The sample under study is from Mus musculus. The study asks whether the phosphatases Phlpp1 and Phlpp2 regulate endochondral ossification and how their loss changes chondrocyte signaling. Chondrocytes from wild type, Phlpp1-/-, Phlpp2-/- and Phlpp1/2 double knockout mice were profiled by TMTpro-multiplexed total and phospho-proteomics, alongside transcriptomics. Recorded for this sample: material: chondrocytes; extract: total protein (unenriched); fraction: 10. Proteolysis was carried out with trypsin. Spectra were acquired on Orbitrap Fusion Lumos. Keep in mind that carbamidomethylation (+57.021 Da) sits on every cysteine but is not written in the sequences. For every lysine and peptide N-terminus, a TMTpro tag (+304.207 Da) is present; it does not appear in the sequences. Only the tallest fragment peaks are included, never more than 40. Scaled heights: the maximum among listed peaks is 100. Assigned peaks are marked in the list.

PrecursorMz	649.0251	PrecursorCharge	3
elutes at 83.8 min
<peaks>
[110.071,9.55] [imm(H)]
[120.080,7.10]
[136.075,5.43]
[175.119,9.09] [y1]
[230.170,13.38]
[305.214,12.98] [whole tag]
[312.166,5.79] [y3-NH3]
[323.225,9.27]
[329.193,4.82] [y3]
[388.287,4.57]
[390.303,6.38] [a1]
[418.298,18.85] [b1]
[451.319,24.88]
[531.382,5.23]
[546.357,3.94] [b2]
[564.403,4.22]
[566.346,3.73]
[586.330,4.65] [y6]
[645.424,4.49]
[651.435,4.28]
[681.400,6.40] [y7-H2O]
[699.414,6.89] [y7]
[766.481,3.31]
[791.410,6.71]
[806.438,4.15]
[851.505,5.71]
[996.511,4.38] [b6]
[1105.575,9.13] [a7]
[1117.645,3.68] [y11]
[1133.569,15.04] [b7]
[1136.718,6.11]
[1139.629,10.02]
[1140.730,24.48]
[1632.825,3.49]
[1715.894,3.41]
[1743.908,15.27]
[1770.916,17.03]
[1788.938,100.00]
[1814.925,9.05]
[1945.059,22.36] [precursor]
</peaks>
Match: LQMEAPHIIVGTPGR plus a sodium ion in place of a proton (+21.982 Da), site not determined
Estimated probability: 90%
Protein: Eukaryotic initiation factor 4A-I (Eif4a1, P60843)
Observed mass: 1944.053 Da